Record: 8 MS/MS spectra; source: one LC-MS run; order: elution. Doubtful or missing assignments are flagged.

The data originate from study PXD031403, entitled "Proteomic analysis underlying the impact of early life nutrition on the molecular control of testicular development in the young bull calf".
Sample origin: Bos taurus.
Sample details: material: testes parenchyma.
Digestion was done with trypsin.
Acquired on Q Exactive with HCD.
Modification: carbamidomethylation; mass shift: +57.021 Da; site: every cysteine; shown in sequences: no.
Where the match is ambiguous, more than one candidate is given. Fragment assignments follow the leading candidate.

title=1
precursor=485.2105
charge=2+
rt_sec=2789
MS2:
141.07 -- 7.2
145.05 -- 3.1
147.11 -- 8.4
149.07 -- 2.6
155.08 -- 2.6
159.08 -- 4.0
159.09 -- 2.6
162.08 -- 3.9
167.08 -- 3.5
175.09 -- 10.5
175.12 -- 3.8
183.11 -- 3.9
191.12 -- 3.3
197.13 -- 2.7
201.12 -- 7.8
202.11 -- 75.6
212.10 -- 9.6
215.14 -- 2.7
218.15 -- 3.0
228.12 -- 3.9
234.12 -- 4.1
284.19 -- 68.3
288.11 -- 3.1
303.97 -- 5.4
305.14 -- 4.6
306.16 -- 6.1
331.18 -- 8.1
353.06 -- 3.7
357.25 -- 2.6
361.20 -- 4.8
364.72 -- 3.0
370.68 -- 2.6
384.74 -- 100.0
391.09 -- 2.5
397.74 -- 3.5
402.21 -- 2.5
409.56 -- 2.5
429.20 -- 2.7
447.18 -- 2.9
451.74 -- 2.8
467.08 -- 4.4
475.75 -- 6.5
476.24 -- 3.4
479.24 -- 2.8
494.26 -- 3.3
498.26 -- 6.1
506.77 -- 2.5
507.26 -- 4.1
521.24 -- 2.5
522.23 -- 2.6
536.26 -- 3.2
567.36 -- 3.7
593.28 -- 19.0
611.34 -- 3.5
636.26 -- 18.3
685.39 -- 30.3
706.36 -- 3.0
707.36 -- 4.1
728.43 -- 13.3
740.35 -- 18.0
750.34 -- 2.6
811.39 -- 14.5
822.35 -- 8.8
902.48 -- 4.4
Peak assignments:
| m/z | ion |
|---|---|
| 147.11 | y(1) |
| 159.09 | imm(W) |
| 306.16 | a(2) |
| 521.24 | y(4) |
| 636.26 | y(5) |
| 822.35 | y(6) |
Best match: FWDDCVK
Match probability: 0.90
Other candidates: none
Elemental formula: C44H60N10O13S
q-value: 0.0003
Protein match: Long-chain fatty acid transport protein 1 (SLC27A1, Q3ZKN0)
Residues: 322-328

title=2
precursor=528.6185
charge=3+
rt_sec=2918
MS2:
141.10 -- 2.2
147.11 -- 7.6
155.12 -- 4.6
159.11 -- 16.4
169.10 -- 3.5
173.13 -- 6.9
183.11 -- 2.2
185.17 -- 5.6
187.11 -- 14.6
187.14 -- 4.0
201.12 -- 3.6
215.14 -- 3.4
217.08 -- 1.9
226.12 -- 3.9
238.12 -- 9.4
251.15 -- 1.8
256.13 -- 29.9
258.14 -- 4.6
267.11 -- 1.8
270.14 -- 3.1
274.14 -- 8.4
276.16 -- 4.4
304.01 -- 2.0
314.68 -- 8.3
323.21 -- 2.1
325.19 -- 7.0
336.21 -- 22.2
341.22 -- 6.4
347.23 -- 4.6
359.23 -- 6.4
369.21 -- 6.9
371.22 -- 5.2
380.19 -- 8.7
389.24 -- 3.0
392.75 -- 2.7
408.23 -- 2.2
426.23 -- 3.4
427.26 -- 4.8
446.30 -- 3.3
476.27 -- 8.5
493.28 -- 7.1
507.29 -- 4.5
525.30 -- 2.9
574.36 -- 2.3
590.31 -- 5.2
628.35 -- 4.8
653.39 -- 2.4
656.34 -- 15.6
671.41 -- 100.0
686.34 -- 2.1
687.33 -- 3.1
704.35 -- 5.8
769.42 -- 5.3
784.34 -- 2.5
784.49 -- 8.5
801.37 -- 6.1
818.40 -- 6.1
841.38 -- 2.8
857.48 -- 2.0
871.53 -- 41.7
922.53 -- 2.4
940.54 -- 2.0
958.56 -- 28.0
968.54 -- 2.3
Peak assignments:
| m/z | ion |
|---|---|
| 147.11 | y(1) |
| 185.17 | a(2) |
| 274.14 | y(3)-NH3 |
| 314.68 | y(6)²⁺ |
| 628.35 | y(6) |
| 686.34 | y(13)²⁺ |
Best match: VITTDALQNLHSGSK
Match probability: 0.60
Other candidates: anything else [0.40]
Another precursor seems to contribute: LEHLYLNNNSIEK, 3+, precursor 529.61. Ions: y(2) 276.16, b(3) 380.19, y(3) 389.24, y(4) 476.27, b(4) 493.28, y(5) 590.31, b(5) 656.34, y(6) 704.35, b(6) 769.42, y(7) 818.40

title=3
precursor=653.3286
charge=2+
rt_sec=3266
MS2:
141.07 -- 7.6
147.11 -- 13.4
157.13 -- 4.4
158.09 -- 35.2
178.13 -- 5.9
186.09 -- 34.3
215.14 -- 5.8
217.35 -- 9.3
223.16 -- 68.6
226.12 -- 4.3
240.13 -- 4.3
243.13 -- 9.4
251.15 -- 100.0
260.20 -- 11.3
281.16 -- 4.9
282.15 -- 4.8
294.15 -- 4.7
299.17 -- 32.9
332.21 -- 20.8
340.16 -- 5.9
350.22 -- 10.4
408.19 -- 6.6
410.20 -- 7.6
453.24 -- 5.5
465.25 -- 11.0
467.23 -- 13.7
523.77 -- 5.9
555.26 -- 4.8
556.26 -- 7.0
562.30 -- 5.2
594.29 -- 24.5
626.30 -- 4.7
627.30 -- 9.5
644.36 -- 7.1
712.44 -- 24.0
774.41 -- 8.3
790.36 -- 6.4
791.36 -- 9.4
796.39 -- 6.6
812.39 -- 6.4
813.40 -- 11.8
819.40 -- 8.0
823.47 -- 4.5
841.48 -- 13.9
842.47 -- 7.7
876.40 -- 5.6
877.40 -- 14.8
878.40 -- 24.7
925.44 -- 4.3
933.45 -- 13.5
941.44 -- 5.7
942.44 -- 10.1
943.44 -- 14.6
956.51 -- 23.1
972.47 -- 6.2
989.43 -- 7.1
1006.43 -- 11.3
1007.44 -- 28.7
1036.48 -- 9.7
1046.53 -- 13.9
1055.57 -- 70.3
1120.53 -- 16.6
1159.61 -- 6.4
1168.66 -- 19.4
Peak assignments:
| m/z | ion |
|---|---|
| 158.09 | y(1)-NH3 |
| 774.41 | y(7) |
| 972.47 | y(9)-CH4SO |
| 1036.48 | y(9) |
Best match: GVIDM(ox)GNSLIDR
Match probability: 0.60
Other candidates: anything else [0.40]
Another precursor seems to contribute: HLVDEPQNLIK, 2+, precursor 653.36. Ions: y(1) 147.11, b(2) 251.15, y(2) 260.20, b(3) 350.22, b(4) 465.25, b(5) 594.29, y(6) 712.44, b(7) 819.40, y(7) 841.48, b(8) 933.45, y(8) 956.51, b(9) 1046.53, y(9) 1055.57, b(10) 1159.61, y(10) 1168.66

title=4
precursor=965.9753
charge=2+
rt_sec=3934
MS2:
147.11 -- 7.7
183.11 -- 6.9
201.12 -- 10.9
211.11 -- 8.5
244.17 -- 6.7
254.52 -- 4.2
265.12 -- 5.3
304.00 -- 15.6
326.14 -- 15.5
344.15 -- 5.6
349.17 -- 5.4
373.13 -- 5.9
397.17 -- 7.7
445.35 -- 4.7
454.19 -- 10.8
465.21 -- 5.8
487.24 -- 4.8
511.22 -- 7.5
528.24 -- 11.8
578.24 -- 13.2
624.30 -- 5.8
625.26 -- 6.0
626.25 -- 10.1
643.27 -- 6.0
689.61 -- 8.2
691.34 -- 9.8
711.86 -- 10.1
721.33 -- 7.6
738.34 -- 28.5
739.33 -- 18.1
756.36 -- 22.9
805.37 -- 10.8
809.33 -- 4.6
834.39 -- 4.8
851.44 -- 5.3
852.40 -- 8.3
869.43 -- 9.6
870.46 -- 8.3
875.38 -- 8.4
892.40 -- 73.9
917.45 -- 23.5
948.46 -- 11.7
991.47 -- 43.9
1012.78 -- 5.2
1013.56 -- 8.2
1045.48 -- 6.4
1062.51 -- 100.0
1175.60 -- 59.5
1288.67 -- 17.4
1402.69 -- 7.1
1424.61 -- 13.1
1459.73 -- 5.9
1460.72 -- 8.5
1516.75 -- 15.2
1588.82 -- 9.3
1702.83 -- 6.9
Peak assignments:
| m/z | ion |
|---|---|
| 147.11 | y(1) |
| 201.12 | a(2) |
| 211.11 | b(2)-H2O |
| 326.14 | b(3)-H2O |
| 344.15 | b(3) |
| 349.17 | y(3) |
| 397.17 | b(4)-H2O |
| 454.19 | b(5)-H2O |
| 487.24 | y(9)-H2O²⁺ |
| 511.22 | b(6)-H2O |
| 578.24 | y(5) |
| 625.26 | b(7)-H2O |
| 626.25 | b(7)-NH3 |
| 643.27 | b(7) |
| 691.34 | y(6) |
| 738.34 | b(8)-H2O |
| 739.33 | b(8)-NH3 |
| 756.36 | b(8) |
| 805.37 | y(7) |
| 851.44 | b(9)-H2O |
| 852.40 | b(9)-NH3 |
| 869.43 | b(9) |
| 875.38 | y(8)-NH3 |
| 892.40 | y(8) |
| 991.47 | y(9) |
| 1045.48 | y(10)-NH3 |
| 1062.51 | y(10) |
| 1175.60 | y(11) |
| 1288.67 | y(12) |
| 1402.69 | y(13) |
| 1459.73 | y(14) |
| 1516.75 | y(15) |
| 1702.83 | y(17) |
Best match: EVDAGGNLIAVSNLNDSDK
Match probability: 0.99
Other candidates: none
Elemental formula: C79H131N23O33
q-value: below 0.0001
Protein match: Gasdermin E (GSDME, E1BFC3)
Residues: 12-30

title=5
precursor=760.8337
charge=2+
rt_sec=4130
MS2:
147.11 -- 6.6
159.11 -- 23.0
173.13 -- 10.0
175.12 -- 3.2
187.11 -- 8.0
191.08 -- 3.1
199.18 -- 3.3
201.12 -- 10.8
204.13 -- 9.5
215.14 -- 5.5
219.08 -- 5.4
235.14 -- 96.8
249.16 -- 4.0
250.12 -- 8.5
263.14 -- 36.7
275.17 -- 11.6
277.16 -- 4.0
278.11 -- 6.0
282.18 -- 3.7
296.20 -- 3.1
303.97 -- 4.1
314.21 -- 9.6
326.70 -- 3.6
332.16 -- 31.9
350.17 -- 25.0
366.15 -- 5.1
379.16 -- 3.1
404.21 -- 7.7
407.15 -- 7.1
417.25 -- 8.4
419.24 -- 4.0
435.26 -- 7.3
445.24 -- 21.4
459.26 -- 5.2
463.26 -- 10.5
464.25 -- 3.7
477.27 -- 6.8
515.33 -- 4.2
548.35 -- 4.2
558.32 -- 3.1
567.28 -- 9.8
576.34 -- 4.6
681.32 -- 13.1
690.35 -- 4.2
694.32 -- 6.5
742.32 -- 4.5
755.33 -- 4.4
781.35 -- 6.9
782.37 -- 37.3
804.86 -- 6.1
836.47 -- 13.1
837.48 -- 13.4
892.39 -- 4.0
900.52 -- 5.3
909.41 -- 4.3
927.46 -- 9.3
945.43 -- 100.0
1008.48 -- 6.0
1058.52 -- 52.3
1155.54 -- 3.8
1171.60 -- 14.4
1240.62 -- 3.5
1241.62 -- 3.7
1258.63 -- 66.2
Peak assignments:
| m/z | ion |
|---|---|
| 147.11 | y(1) |
| 187.11 | y(2)-NH3 |
| 191.08 | a(2) |
| 204.13 | y(2) |
| 219.08 | b(2) |
| 366.15 | b(3) |
| 694.32 | y(6) |
| 781.35 | y(7) |
| 892.39 | y(8)-NH3 |
| 909.41 | y(8) |
| 1008.48 | y(9) |
Best match: M(ox)AFM(ox)VQSPMFDGK
Match probability: 0.90
Other candidates: none
Elemental formula: C66H101N15O20S3
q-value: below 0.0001
Protein match: Poly [ADP-ribose] polymerase (PARP1, A0A3Q1MVZ1)
Residues: 35-47
Another precursor seems to contribute: YVSLIYTNYEAGK, 2+, precursor 760.89. Ions: b(2) 263.14, y(3) 275.17, b(3) 350.17, y(4) 404.21, b(4) 463.26, y(5) 567.28, b(5) 576.34, y(6) 681.32, y(7) 782.37, y(8) 945.43, y(9) 1058.52, y(10) 1171.60, y(11) 1258.63

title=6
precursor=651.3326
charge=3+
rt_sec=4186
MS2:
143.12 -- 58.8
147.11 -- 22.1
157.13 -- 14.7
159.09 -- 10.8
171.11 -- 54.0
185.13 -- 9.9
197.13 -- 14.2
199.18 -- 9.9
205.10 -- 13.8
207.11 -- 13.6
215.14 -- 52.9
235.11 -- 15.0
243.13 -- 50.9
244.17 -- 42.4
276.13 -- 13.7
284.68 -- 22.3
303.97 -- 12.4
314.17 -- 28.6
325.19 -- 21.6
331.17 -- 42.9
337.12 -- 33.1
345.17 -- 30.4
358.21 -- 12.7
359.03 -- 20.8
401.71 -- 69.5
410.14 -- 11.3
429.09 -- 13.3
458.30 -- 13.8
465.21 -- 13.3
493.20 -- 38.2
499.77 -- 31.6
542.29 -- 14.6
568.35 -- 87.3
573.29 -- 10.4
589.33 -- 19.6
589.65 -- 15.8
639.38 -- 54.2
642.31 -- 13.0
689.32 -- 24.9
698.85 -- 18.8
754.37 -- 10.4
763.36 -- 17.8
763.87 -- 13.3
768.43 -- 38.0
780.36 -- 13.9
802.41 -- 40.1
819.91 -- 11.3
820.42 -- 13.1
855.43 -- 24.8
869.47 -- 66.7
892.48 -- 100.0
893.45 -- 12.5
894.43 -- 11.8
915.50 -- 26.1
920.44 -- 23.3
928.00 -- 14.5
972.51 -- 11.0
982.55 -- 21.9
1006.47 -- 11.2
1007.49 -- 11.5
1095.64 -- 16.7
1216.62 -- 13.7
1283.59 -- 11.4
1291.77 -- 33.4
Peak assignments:
| m/z | ion |
|---|---|
| 147.11 | y(1) |
| 215.14 | a(2) |
| 243.13 | b(2) |
| 314.17 | b(3) |
| 325.19 | y(6)-NH3²⁺ |
| 458.30 | y(4) |
| 642.31 | y(11)²⁺ |
| 698.85 | y(12)²⁺ |
| 754.37 | y(13)-H2O²⁺ |
| 819.91 | y(14)²⁺ |
| 820.42 | y(14)²⁺ M+1 |
| 855.43 | y(15)²⁺ |
| 894.43 | b(16)-H2O²⁺ |
Best match: LEALELNECVDHAPTLK
Match probability: 0.90
Other candidates: none
Elemental formula: C84H138N22O29S
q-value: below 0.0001
Protein match: Glutathione-dependent dehydroascorbate reductase (LOC785216, E1BJ08)
Residues: 515-531
Another precursor seems to contribute: VAPEEHPVLLTEAPLNPK, 3+, precursor 652.03. Ions: b(2) 171.11, y(2) 244.17, y(3) 358.21, y(5) 568.35, y(6) 639.38, y(7) 768.43, y(8) 869.47, y(9) 982.55, y(10) 1095.64, y(12) 1291.77

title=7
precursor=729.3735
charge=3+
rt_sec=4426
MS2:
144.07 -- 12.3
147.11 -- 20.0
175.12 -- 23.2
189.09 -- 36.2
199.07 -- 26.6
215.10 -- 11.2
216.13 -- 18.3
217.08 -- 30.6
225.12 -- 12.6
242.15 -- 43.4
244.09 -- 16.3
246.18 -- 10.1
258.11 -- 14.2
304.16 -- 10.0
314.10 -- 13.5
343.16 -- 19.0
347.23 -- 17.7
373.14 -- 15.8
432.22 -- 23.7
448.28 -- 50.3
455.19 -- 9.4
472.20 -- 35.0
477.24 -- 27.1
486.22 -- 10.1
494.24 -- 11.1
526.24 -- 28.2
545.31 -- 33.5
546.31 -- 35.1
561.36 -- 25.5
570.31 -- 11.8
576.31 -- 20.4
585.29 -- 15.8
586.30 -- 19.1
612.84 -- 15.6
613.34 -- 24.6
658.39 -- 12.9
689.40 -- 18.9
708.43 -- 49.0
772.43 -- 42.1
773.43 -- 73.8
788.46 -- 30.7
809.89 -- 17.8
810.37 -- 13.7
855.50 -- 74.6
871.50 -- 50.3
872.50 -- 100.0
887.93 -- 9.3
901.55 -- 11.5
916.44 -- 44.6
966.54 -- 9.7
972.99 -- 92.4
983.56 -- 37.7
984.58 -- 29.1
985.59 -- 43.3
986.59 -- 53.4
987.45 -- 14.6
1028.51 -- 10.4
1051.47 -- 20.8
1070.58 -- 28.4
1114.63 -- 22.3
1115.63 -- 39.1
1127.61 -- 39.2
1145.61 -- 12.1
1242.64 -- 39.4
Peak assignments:
| m/z | ion |
|---|---|
| 175.12 | y(1) |
| 225.12 | b(2)-NH3 |
| 242.15 | b(2) |
| 809.89 | y(13)²⁺ |
| 887.93 | y(15)²⁺ |
| 916.44 | y(16)²⁺ |
| 972.99 | y(17)²⁺ |
Best match: IQLGGVSEQTEDLQRELDR
Match probability: 0.90
Other candidates: none
Elemental formula: C90H152N28O35
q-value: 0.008
Protein match: Basement membrane-specific heparan sulfate proteoglycan core protein (LAMA1, F1MEG3)
Residues: 1620-1638
Another precursor seems to contribute: DTNGSQFFITTVK, 2+, precursor 729.37. Ions: y(1) 147.11, b(2) 217.08, y(2) 246.18, y(3) 347.23, y(4) 448.28, y(5) 561.36, y(6) 708.43, y(7) 855.50, y(8) 983.56, y(9) 1070.58, y(10) 1127.61

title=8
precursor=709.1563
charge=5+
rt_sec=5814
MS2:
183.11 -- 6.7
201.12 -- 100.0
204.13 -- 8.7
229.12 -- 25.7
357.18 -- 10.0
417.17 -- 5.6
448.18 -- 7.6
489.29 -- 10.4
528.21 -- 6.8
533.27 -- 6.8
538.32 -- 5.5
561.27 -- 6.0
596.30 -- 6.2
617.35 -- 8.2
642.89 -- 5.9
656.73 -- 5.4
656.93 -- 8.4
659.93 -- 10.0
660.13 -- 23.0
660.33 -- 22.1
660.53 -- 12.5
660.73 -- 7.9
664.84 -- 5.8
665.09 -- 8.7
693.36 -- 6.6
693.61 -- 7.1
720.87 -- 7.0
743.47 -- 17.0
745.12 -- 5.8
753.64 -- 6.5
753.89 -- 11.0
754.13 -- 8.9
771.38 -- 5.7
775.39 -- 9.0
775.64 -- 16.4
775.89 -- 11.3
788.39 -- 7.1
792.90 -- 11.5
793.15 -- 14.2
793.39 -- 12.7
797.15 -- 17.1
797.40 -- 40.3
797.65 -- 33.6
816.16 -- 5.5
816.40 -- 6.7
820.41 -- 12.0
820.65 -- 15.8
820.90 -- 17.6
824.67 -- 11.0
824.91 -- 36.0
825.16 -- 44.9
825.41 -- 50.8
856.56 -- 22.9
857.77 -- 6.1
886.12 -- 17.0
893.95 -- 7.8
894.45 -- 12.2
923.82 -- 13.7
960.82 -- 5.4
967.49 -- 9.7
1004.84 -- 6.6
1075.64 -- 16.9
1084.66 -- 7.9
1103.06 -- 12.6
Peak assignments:
| m/z | ion |
|---|---|
| 201.12 | a(2) |
| 204.13 | y(2) |
| 229.12 | b(2) |
| 357.18 | b(3) |
| 417.17 | int. QSSN |
| 596.30 | y(14)³⁺ |
| 617.35 | y(5) |
| 660.33 | b(12)-H2O²⁺ |
| 793.39 | b(21)³⁺ |
| 816.40 | y(13)-H2O²⁺ |
| 825.41 | y(13)²⁺ |
| 886.12 | y(22)³⁺ |
| 893.95 | y(14)²⁺ |
| 894.45 | y(14)²⁺ M+1 |
| 923.82 | y(23)³⁺ |
| 967.49 | y(15)²⁺ |
| 1103.06 | y(18)²⁺ |
Best match: DLQSSNQLSNHIASLFHEDQIYRIDHYLGK
Match probability: 0.90
Other candidates: none
Elemental formula: C156H237N45O50
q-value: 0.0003
Another precursor seems to contribute: FGQDIISPLLSVK, 2+, precursor 708.91. Ions: b(4) 448.18, b(5) 561.27, y(7) 743.47, y(8) 856.56, y(10) 1084.66